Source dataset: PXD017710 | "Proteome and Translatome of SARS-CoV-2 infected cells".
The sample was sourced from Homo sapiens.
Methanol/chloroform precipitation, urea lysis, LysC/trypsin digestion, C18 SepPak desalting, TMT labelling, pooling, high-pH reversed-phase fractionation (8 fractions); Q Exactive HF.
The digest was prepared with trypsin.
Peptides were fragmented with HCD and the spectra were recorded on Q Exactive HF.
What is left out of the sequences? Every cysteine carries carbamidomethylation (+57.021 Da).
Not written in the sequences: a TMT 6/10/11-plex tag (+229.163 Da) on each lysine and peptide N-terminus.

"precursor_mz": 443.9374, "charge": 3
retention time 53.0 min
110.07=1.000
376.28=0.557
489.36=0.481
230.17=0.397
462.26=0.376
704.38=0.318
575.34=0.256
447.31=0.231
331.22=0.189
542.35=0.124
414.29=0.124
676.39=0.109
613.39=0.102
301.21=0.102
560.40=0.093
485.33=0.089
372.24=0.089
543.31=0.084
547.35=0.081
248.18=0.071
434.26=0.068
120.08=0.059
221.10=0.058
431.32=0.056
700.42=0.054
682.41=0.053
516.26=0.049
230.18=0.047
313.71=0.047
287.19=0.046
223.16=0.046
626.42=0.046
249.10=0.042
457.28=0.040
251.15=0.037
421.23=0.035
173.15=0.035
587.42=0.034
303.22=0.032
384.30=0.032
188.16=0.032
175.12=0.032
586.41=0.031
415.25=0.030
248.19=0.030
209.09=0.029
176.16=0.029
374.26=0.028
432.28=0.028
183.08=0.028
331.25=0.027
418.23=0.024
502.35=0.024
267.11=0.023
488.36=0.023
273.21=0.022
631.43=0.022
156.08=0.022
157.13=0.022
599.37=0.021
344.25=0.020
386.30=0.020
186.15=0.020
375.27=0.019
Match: TMLEHLK
Match confidence: confident
PTMs: only the fixed ones | Elemental formula: C54[13C]8H106N12[15N]2O15S | Backbone bonds with an ion: 6 of 6 | Organism: Homo sapiens | Precursor neutral mass: 1328.790 Da | Stretches of unproven order: none
What each peak is:
imm H	110.07
internal HL-CO	223.16
whole tag	230.17
internal EH-H2O	249.10
internal HL	251.15
internal EH	267.11
a1	303.22
y3++	313.71
b1	331.22
y1	376.28
b5++	421.23
a2	434.26
b2	462.26
y2	489.36
a3	547.35
b3	575.34
y3	626.42
a4	676.39
b4	704.38